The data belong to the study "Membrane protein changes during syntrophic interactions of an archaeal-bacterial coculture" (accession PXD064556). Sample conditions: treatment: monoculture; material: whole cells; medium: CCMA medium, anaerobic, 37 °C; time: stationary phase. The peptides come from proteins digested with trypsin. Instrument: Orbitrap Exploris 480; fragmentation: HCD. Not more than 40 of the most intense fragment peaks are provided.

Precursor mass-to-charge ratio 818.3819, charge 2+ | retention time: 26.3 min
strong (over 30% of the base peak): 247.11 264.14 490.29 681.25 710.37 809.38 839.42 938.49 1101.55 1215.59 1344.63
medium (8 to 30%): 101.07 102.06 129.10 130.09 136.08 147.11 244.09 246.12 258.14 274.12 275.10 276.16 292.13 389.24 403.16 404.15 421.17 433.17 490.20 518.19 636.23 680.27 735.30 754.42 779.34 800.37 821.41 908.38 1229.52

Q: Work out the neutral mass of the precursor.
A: 1634.749 Da, i.e. (m/z − 1.00728) × 2.

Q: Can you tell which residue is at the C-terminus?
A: K = lysine.

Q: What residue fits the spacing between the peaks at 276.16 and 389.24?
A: The interval measures 113.08 and matches leucine or isoleucine (L/I), residue mass 113.08.

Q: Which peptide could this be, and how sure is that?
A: QYENYVEGYTIEK 99%

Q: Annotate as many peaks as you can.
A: 147.11 (y1 +K), 276.16 (y2 +E), 389.24 (y3 +I), 490.29 (y4 +T), 710.37 (y6 +GY), 839.42 (y7 +E), 938.49 (y8 +V), 1101.55 (y9 +Y), 1215.59 (y10 +N), 1344.63 (y11 +E), 292.13 (b2 +QY), 421.17 (b3 +E), 129.10 (y1-H2O), 130.09 (y1-NH3), 258.14 (y2-H2O), 821.41 (y7-H2O), 274.12 (b2-H2O), 275.10 (b2-NH3), 403.16 (b3-H2O), 404.15 (b3-NH3), 518.19 (b4-NH3), 680.27 (b5-H2O), 681.25 (b5-NH3), 779.34 (b6-H2O), 908.38 (b7-H2O), 101.07 (a1), 264.14 (a2), 809.38 (p-H2O++), 244.09 (EN internal), 102.06 (imm(E)), 136.08 (imm(Y))

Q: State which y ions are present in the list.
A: y1, y2, y3, y4, y6, y7, y8, y9, y10 and y11.

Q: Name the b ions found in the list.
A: b2 and b3.

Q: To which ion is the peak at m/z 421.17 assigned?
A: Peak at m/z 421.17, assigned b3: the first 3 residues (QYE), charge 1+.

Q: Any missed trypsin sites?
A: The peptide contains none.